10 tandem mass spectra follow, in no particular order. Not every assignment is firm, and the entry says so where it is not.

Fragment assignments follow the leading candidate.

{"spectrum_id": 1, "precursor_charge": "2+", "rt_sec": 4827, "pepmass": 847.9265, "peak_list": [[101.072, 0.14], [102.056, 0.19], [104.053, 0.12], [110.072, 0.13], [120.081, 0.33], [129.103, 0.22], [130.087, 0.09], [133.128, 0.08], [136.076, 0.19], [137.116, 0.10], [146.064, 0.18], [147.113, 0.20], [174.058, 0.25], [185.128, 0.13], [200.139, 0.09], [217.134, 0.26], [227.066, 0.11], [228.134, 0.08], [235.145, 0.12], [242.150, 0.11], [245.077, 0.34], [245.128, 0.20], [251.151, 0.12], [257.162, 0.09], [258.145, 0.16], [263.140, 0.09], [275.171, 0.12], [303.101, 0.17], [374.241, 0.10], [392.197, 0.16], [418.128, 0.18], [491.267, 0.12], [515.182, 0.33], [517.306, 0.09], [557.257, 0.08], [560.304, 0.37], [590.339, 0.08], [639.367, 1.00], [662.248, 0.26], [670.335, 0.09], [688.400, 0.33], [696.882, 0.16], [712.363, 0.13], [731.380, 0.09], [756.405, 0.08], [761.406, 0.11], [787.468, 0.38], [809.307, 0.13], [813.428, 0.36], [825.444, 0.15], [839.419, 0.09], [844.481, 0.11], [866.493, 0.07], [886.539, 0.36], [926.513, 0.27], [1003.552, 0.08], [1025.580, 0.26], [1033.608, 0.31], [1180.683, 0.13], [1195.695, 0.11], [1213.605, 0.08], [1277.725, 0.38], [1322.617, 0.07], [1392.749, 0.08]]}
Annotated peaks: {"y1 +K": 147.113, "y2 +Q": 275.171, "y3 +V": 374.241, "y5 +GE": 560.304, "y6 +K": 688.400, "y7 +V": 787.468, "y8 +V": 886.539, "y9 +F": 1033.608, "y9²⁺": 517.306, "y10 +F": 1180.683, "y11 +P": 1277.725, "y11²⁺": 639.367, "y12 +D": 1392.749, "y12²⁺": 696.882, "y13²⁺ +E": 761.406, "b1 +[+42.0106]-M": 174.058, "b2 +E": 303.101, "b3 +D": 418.128, "b4 +P": 515.182, "b5 +F": 662.248, "y1-H2O": 129.103, "y1-NH3": 130.087, "y2-H2O": 257.162, "y2-NH3": 258.145, "a1": 146.064, "precursor-NH3²⁺": 839.419, "VQ-CO internal": 200.139, "PF-CO internal": 217.134, "ED-H2O internal": 227.066, "VQ internal": 228.134, "ED internal": 245.077, "PF internal": 245.128, "PFF internal": 392.197, "PFFV internal": 491.267, "PFFVV internal": 590.339, "imm Q": 101.072, "imm E": 102.056, "imm M": 104.053, "imm F": 120.081}
Possible sequences:
* [+42.0106]-MEDPFFVVKGEVQK, probability 0.99
Modified residues: acetylation on the N-terminus
Mass error: -0.1 ppm
Cleavages seen: 12 of 13

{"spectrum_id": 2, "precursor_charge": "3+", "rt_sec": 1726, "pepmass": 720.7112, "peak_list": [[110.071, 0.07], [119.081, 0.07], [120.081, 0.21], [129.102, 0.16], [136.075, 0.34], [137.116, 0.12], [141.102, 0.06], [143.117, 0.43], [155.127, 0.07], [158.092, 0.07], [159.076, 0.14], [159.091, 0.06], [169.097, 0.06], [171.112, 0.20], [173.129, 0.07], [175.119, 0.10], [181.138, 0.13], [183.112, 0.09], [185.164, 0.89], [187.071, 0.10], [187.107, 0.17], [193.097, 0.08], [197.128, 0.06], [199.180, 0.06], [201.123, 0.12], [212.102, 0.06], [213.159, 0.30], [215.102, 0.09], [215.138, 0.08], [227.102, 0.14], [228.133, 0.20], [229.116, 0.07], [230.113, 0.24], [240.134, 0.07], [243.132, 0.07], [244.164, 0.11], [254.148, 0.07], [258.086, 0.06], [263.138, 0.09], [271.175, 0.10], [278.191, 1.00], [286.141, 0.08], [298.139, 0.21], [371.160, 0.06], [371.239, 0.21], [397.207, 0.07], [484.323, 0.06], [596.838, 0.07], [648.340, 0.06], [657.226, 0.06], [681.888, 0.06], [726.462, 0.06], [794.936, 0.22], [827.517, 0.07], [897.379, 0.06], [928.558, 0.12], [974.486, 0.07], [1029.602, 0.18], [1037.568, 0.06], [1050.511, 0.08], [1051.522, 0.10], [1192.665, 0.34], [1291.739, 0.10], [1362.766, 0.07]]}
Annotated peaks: {"y1 +R": 175.119, "y3 +PV": 371.239, "y4 +I": 484.323, "y7 +GGK": 726.462, "y9 +TT": 928.558, "y10 +T": 1029.602, "y11 +Y": 1192.665, "y11²⁺": 596.838, "y12 +V": 1291.739, "y13 +A": 1362.766, "y13²⁺": 681.888, "y15²⁺ +PE": 794.936, "y18²⁺ +EDD": 974.486, "b2 +VI": 213.159, "y1-NH3": 158.092, "a2": 185.164, "PEA internal": 298.139, "PEAV internal": 397.207, "imm Y": 136.075}
Possible sequences:
* VIEDDPEAVYTTTGGKIPVR, probability 0.99
Modified residues: none
Mass error: +0.4 ppm
Cleavages seen: 11 of 19

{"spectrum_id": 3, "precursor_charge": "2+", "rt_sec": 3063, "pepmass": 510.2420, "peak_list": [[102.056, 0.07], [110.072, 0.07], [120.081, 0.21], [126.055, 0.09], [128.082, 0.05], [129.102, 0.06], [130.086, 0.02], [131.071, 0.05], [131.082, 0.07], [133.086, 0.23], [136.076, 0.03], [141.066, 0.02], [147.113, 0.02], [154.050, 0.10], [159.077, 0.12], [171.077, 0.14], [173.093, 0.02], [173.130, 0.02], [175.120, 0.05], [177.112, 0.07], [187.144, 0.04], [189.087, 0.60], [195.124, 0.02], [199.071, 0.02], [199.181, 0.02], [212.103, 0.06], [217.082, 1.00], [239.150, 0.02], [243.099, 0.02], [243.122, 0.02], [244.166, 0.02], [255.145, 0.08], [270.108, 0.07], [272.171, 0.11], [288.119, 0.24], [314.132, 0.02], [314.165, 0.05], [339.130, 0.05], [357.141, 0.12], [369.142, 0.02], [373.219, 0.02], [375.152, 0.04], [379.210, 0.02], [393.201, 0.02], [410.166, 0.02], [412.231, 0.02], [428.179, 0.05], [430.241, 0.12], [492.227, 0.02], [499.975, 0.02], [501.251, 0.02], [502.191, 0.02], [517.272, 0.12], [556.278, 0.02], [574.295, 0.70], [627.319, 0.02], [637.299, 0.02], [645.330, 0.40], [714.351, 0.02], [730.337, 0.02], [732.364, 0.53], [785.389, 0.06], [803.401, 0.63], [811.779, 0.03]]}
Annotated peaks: {"y1 +R": 175.120, "y2 +P": 272.171, "y3 +T": 373.219, "y4 +G": 430.241, "y5 +S": 517.272, "y6 +G": 574.295, "y7 +A": 645.330, "y8 +S": 732.364, "y9 +A": 803.401, "b2 +SE": 217.082, "b3 +A": 288.119, "b4 +S": 375.152, "y2-NH3": 255.145, "y4-H2O": 412.231, "y7-H2O": 627.319, "y7-H2O²⁺": 314.165, "y8-H2O": 714.351, "y9-H2O": 785.389, "y9-H2O²⁺": 393.201, "b2-H2O": 199.071, "b3-H2O": 270.108, "b4-H2O": 357.141, "b5-H2O": 428.179, "a2": 189.087, "AS-CO internal": 131.082, "AS-H2O internal": 141.066, "AS internal": 159.077, "imm E": 102.056}
Possible sequences:
* SEASAGSGTPR, probability 0.99
Modified residues: none
Mass error: +1.5 ppm
Cleavages seen: 9 of 10

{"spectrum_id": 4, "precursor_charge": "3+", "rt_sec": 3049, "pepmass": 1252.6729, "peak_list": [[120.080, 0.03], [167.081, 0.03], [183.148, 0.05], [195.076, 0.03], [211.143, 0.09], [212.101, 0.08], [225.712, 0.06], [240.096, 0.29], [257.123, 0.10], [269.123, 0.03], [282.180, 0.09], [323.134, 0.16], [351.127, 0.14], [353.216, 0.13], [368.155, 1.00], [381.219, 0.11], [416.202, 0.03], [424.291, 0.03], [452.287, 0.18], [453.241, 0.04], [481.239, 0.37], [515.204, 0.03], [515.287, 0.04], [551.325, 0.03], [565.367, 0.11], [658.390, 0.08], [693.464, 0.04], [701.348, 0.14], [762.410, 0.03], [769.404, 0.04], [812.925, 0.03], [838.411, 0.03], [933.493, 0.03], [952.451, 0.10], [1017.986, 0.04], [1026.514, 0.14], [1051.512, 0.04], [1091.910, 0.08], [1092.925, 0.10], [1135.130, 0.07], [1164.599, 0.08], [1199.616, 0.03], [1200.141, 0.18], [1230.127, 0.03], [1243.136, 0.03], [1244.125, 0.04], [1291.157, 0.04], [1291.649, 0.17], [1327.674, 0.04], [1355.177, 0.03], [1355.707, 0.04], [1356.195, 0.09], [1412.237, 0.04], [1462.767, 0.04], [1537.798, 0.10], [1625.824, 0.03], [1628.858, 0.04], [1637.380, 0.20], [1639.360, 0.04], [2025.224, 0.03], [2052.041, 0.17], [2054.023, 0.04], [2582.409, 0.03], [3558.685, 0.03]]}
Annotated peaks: {"y5": 515.287, "y7 +GE": 701.348, "y8 +H": 838.411, "y9 +N": 952.451, "y10 +V": 1051.512, "y11 +L": 1164.599, "y12 +Y": 1327.674, "y14 +PL": 1537.798, "y14²⁺": 769.404, "y15²⁺ +S": 812.925, "y19": 2052.041, "y19²⁺": 1026.514, "y24²⁺": 1291.157, "y25²⁺ +K": 1355.177, "y31²⁺": 1637.380, "y19-NH3²⁺": 1017.986, "y31-NH3²⁺": 1628.858, "PLA internal": 282.180, "PLAA internal": 353.216, "QIPL internal": 452.287, "PSNES internal": 515.204, "PLAAVI internal": 565.367, "imm F": 120.080}
Possible sequences:
* [+42.0106]-QAQIPLAAVIKPFATIPSNESPLYLVNHGESGPVR, probability 0.90
Modified residues: acetylation on the N-terminus
Mass error: -2.1 ppm
Cleavages seen: 13 of 34

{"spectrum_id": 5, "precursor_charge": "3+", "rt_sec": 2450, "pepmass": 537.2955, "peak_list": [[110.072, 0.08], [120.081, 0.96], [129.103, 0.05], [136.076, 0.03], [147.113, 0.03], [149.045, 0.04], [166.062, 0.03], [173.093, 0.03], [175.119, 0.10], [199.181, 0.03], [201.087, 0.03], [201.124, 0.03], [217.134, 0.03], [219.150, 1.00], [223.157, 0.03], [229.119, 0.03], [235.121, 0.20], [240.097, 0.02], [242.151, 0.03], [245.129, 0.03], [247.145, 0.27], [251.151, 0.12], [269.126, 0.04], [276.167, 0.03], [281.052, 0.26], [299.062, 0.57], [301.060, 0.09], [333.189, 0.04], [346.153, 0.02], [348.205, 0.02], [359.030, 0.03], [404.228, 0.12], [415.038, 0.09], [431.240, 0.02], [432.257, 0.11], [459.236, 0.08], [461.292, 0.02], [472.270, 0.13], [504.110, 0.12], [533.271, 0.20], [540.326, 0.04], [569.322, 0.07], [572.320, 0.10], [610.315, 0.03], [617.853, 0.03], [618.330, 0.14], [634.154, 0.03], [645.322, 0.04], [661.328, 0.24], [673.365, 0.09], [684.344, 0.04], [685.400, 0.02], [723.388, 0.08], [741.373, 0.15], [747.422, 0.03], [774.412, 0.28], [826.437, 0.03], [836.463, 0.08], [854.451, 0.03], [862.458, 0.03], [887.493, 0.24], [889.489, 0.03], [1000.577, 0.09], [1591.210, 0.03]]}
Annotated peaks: {"y1 +R": 175.119, "y2 +T": 276.167, "y3 +Q": 404.228, "y4 +E": 533.271, "y5 +Q": 661.328, "y6 +L": 774.412, "y7 +I": 887.493, "y8 +L": 1000.577, "y9²⁺ +H": 569.322, "y10²⁺ +P": 617.853, "b2 +FV": 247.145, "b6": 723.388, "b7 +I": 836.463, "y11-H2O²⁺": 673.365, "a2": 219.150, "VE-CO internal": 201.124, "HL-CO internal": 223.157, "VE internal": 229.119, "PH internal": 235.121, "LQ internal": 242.151, "HL internal": 251.151, "PHL internal": 348.205, "imm H": 110.072, "imm F": 120.081}
Possible sequences:
* FVEPHLILQEQTR, probability 0.99
Modified residues: none
Mass error: +1.4 ppm
Cleavages seen: 11 of 12

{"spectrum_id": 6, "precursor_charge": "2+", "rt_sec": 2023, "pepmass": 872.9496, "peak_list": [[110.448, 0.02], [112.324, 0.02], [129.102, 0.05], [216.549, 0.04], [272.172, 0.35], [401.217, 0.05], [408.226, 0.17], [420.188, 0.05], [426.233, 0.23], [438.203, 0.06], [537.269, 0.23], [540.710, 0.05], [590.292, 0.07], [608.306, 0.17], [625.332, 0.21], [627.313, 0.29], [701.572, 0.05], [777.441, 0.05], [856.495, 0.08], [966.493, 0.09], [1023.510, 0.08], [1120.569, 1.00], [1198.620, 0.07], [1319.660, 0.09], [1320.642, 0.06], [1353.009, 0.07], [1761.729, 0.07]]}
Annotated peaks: {"y2 +PR": 272.172, "y3 +E": 401.217, "y5 +PE": 627.313, "y8 +PLE": 966.493, "y9 +G": 1023.510, "y10 +P": 1120.569, "y12 +AQ": 1319.660, "b12-NH3": 1198.620}
Possible sequences:
* [+42.0106]-AGRVAQPGPLEPEEPR, probability 0.90
Modified residues: acetylation on the N-terminus
Mass error: -3.3 ppm
Cleavages seen: 7 of 15

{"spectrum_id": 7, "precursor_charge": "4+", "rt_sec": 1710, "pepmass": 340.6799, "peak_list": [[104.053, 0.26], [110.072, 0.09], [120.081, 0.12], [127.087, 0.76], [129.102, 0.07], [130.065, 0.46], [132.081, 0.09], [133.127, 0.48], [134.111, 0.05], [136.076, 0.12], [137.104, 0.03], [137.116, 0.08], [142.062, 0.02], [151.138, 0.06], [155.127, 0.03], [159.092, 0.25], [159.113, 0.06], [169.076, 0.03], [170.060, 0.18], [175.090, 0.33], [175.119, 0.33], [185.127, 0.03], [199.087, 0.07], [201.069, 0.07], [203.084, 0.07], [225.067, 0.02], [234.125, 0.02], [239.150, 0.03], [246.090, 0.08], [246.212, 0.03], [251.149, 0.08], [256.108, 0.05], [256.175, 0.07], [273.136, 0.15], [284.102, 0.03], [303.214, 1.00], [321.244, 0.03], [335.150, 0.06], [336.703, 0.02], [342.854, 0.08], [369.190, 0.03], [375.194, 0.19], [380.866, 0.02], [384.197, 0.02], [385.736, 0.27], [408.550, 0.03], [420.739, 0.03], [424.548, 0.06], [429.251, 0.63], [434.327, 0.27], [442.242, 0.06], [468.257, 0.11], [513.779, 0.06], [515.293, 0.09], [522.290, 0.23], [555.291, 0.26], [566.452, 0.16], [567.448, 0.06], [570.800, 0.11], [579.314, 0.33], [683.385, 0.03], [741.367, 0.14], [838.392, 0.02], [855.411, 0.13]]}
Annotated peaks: {"y1 +R": 175.119, "y2 +K": 303.214, "y4 +PD": 515.293, "y6²⁺ +VR": 385.736, "y7²⁺ +S": 429.251, "y8²⁺ +W": 522.290, "y9²⁺ +N": 579.314, "b2 +AM": 203.084, "y7-NH3²⁺": 420.739, "y8-NH3²⁺": 513.779, "y9-NH3²⁺": 570.800, "a2": 175.090, "MN internal": 246.090, "VR internal": 256.175, "RPD internal": 369.190, "VRPD internal": 468.257, "imm M": 104.053, "imm W": 159.092}
Possible sequences:
* AMNWSVRPDKR, probability 0.99
Modified residues: none
Mass error: +2.0 ppm
Cleavages seen: 7 of 10

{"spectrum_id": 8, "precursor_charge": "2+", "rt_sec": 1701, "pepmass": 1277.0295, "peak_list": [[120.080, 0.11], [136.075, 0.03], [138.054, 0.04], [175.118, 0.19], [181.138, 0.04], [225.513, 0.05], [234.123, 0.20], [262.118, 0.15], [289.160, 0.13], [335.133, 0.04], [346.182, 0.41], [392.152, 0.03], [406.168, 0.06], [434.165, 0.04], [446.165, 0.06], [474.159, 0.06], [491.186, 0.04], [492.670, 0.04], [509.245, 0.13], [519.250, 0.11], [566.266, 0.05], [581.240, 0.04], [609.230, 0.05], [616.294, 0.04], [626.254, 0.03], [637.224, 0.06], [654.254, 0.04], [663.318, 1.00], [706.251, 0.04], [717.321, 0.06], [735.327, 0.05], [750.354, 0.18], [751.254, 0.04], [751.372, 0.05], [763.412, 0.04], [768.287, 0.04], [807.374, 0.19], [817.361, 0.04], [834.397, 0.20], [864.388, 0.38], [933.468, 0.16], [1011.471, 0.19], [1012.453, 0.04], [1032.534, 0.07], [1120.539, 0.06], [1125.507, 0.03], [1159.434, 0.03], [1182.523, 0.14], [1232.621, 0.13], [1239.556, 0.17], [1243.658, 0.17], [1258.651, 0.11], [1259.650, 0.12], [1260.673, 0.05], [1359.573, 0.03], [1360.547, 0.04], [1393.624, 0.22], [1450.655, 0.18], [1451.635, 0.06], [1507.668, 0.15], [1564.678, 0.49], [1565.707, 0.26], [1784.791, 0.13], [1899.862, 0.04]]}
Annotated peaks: {"y3 +GRG": 289.160, "y4 +G": 346.182, "y6 +YG": 566.266, "y9 +SPG": 807.374, "y10 +G": 864.388, "y13 +NFG": 1182.523, "y14 +G": 1239.556, "y17 +PGG": 1450.655, "y18 +G": 1507.668, "y19 +G": 1564.678, "y21 +YG": 1784.791, "b3 +GFG": 262.118, "b5 +DG": 434.165, "y17-NH3²⁺": 717.321, "b8-H2O": 751.254, "a3": 234.123, "a5": 406.168, "GYGG internal": 335.133, "imm F": 120.080, "imm Y": 136.075}
Possible sequences:
* GFGDGYN[+0.9840]GYGGGPGGGNFGGSPGYGGGRG, probability 0.55
* GFGDGYNGYGGGPGGGNFGGSPGYGGGRG via the M+1 peak, probability 0.30
Either deamidation, or the instrument picked a heavier isotope.

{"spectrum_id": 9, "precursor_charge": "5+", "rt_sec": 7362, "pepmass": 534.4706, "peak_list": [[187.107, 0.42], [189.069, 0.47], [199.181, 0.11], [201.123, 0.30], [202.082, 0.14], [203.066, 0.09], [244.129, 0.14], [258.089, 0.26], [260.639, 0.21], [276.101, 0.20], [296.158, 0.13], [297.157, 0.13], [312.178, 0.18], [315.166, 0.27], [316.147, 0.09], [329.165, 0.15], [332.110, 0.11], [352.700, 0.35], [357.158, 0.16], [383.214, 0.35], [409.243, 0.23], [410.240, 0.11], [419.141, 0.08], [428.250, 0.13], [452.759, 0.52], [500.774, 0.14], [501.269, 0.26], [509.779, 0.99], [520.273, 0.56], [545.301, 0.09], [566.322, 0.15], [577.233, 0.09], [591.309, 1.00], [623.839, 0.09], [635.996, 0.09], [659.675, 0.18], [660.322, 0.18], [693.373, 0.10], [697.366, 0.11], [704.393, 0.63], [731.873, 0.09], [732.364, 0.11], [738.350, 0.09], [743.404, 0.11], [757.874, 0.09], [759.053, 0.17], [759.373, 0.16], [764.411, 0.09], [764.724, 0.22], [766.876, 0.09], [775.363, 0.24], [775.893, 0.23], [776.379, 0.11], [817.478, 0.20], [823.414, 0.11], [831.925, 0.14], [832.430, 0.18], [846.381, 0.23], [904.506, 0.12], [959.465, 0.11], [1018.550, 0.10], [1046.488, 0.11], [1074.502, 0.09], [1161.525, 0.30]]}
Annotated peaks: {"y2 +HR": 312.178, "y3 +A": 383.214, "y4 +H": 520.273, "y4²⁺": 260.639, "y5 +A": 591.309, "y5²⁺": 296.158, "y6 +I": 704.393, "y6²⁺": 352.700, "y7 +L": 817.478, "y7²⁺": 409.243, "y8 +S": 904.506, "y8²⁺": 452.759, "y9 +N": 1018.550, "y9²⁺": 509.779, "y10²⁺ +L": 566.322, "y11²⁺ +D": 623.839, "y13²⁺ +TD": 731.873, "y15²⁺ +LS": 831.925, "y17³⁺ +DK": 635.996, "y18³⁺ +A": 659.675, "y19³⁺ +L": 697.366, "y21³⁺ +SD": 764.724, "y9-H2O²⁺": 500.774, "y9-NH3²⁺": 501.269, "y14-NH3²⁺": 766.876, "y15-NH3²⁺": 823.414, "SV internal": 187.107, "LS internal": 201.123, "NS internal": 202.082, "SD internal": 203.066, "DK internal": 244.129, "ADK internal": 315.166, "SDL internal": 316.147, "TDD internal": 332.110, "STDD internal": 419.141, "LADK internal": 428.250, "y15²⁺+i": 832.430}
Possible sequences:
* [+43.0058]-M[+15.9949]SVSDLADKLSTDDLNSLIAHAHR, probability 0.90
Modified residues: carbamylation on the N-terminus and oxidation on M1
Mass error: +9.1 ppm
Cleavages seen: 16 of 23

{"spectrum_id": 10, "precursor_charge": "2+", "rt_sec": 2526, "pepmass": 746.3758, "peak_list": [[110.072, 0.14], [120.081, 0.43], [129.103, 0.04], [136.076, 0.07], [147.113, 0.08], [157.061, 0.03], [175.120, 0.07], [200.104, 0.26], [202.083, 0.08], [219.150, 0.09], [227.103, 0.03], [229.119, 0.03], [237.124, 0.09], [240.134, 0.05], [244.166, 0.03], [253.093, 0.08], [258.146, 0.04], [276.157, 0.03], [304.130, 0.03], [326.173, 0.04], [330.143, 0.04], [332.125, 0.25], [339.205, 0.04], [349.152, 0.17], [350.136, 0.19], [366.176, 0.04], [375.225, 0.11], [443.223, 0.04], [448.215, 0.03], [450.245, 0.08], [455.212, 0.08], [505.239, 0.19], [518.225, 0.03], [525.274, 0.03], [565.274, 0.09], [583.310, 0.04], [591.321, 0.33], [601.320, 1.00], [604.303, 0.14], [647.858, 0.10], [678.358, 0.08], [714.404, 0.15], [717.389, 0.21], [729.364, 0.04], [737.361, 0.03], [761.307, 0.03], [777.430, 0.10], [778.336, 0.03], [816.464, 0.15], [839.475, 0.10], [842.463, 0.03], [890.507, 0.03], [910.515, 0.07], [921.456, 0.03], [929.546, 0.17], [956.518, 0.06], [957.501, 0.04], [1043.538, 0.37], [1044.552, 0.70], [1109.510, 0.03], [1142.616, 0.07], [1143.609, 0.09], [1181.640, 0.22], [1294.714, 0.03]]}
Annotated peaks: {"y1 +K": 147.113, "y2 +E": 276.157, "y3 +V": 375.225, "y5 +PE": 601.320, "y6 +I": 714.404, "y7 +Q": 842.463, "y9 +SN": 1043.538, "y10 +V": 1142.616, "b3 +N[+0.9840]SF": 350.136, "b7": 778.336, "y1-H2O": 129.103, "y2-H2O": 258.146, "y5-H2O": 583.310, "b3-H2O": 332.125, "b5-H2O": 518.225, "b7-NH3": 761.307, "precursor-H2O²⁺": 737.361, "PEV internal": 326.173, "SNQ internal": 330.143, "QIP internal": 339.205, "SNQI internal": 443.223, "PEVE internal": 455.212, "imm F": 120.081}
Possible sequences:
* N[+0.9840]SFVSNQIPEVEK, probability 0.95
Modified residues: deamidation on N1
Mass error: +7.9 ppm
Cleavages seen: 8 of 12

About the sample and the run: The sample was prepared from Homo sapiens. Fragmented by HCD.